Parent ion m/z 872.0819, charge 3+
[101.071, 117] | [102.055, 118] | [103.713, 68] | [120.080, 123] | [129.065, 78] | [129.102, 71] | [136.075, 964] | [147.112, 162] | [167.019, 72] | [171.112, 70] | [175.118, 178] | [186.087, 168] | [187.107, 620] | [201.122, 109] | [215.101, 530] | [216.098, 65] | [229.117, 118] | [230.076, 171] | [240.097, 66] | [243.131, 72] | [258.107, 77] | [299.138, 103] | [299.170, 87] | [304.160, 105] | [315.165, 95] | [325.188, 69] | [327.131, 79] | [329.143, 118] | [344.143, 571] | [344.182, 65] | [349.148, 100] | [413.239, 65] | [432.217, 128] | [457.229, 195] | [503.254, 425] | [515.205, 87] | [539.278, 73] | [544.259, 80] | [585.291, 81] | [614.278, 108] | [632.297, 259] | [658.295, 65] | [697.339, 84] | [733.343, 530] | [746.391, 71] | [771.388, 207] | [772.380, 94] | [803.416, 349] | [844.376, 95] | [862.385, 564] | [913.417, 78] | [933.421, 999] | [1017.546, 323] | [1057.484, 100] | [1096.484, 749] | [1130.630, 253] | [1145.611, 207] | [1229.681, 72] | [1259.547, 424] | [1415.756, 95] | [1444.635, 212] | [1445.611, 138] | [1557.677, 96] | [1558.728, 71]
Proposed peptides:
1. DVELSNLQSALGQYYAETEAQER, 0.99
Mods: none
Molecular formula: C111H172N30O43
Precursor error: +1.7 ppm
Explained intensity: 75%
Bond coverage: 17 of 22
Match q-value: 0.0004
Order taken from the database: D1-V2, Q8-L11, G12-Q13
Identified fragments:
[101.071, 117] imm. Q | [102.055, 118] imm. E | [103.713, 68] unassigned | [120.080, 123] unassigned | [129.065, 78] unassigned | [129.102, 71] unassigned | [136.075, 964] imm. Y | [147.112, 162] unassigned | [167.019, 72] unassigned | [171.112, 70] LG internal | [175.118, 178] y1 | [186.087, 168] GQ internal | [187.107, 620] a2 | [201.122, 109] LS internal | [215.101, 530] b2 | [216.098, 65] QS internal | [229.117, 118] VE internal | [230.076, 171] unassigned | [240.097, 66] QE-H2O internal | [243.131, 72] EL internal | [258.107, 77] QE internal | [299.138, 103] YY-CO internal | [299.170, 87] LGQ internal | [304.160, 105] y2 | [315.165, 95] LSN internal | [325.188, 69] unassigned | [327.131, 79] YY internal | [329.143, 118] EAQ internal | [344.143, 571] b3 | [344.182, 65] unassigned | [349.148, 100] GQY internal | [413.239, 65] unassigned | [432.217, 128] y3 | [457.229, 195] b4 | [503.254, 425] y4 | [515.205, 87] unassigned | [539.278, 73] unassigned | [544.259, 80] b5 | [585.291, 81] unassigned | [614.278, 108] unassigned | [632.297, 259] y5 | [658.295, 65] b6 | [697.339, 84] unassigned | [733.343, 530] y6 | [746.391, 71] unassigned | [771.388, 207] b7 | [772.380, 94] unassigned | [803.416, 349] unassigned | [844.376, 95] y7-H2O | [862.385, 564] y7 | [913.417, 78] y16-H2O²⁺ | [933.421, 999] y8 | [1017.546, 323] unassigned | [1057.484, 100] unassigned | [1096.484, 749] y9 | [1130.630, 253] unassigned | [1145.611, 207] unassigned | [1229.681, 72] unassigned | [1259.547, 424] y10 | [1415.756, 95] unassigned | [1444.635, 212] y12 | [1445.611, 138] unassigned | [1557.677, 96] unassigned | [1558.728, 71] unassigned

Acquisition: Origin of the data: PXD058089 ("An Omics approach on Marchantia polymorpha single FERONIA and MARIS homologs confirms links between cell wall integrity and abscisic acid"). Species: Marchantia polymorpha. Conditions of this sample: run type: fraction series; material: thallus with rhizoids; pooled conditions: Tak-1, Tak-2, Mpfer-1, Mpmri-1; extract: strong cation exchange fractionation; fraction: SCX fraction 5. The proteins underwent trypsin digestion. Measured on Q Exactive Plus (HCD).